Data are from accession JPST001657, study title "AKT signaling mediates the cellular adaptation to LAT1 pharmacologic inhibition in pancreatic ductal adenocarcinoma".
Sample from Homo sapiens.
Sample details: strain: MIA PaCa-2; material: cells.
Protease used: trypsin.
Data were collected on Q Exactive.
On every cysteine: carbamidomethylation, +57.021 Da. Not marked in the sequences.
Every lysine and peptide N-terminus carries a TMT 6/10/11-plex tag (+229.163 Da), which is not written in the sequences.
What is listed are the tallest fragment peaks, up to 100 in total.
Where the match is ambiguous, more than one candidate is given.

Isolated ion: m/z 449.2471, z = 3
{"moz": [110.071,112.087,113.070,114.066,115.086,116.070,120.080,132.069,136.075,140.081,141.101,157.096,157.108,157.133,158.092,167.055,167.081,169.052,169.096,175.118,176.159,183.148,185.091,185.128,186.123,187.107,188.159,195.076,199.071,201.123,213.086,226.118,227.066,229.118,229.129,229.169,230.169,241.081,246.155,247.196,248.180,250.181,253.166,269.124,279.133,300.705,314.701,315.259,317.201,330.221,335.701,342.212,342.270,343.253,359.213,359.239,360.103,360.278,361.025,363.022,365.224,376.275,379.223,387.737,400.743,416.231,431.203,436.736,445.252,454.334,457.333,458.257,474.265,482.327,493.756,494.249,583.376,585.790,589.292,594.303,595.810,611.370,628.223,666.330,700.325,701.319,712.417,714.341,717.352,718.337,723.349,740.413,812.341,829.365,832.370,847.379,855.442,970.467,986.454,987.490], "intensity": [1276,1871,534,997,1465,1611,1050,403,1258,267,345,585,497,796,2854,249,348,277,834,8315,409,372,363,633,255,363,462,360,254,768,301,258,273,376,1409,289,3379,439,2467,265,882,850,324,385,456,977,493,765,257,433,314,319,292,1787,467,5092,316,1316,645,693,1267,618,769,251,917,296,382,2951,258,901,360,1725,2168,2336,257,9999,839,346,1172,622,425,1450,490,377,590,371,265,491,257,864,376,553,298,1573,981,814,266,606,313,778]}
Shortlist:
1. LREEN[Deamidated]DIAR (confidence 99%)
Chemical formula: C53[13C]4H97N16[15N]O20 | Precursor error: -0.4 ppm | Bond coverage: 8 of 8 | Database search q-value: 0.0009 | From protein: Centrosomal protein of 55 kDa (CEP55, Q53EZ4) | Residues: 307-315 | Taxon: Homo sapiens | Precursor neutral mass: 1344.719 Da | Order not fixed by the main ion series: none
Fragment ions: 175.12 = y1 | 246.16 = y2 | 359.24 = y3 | 474.27 = y4 | 589.29 = y5 | 718.34 = y6 | 847.38 = y7 | 343.25 = b1 | 250.18 = b2^2 | 314.70 = b3^2 | 379.22 = b4^2 | 436.74 = b5^2 | 987.49 = b6 | 494.25 = b6^2 | 157.11 = y1-H2O | 158.09 = y1-NH3 | 229.13 = y2-NH3 | 342.21 = y3-NH3 | 700.33 = y6-H2O | 829.37 = y7-H2O | 986.45 = y8-NH3 | 482.33 = b2-NH3 | 611.37 = b3-NH3 | 740.41 = b4-NH3 | 855.44 = b5-NH3 | 970.47 = b6-NH3 | 315.26 = a1 | 157.13 = int IA-CO | 185.13 = int IA | 201.12 = int DI-CO | 229.12 = int DI | 360.10 = int EN[Deamidated]D | 112.09 = immonium R-NH3 | 230.17 = tag ion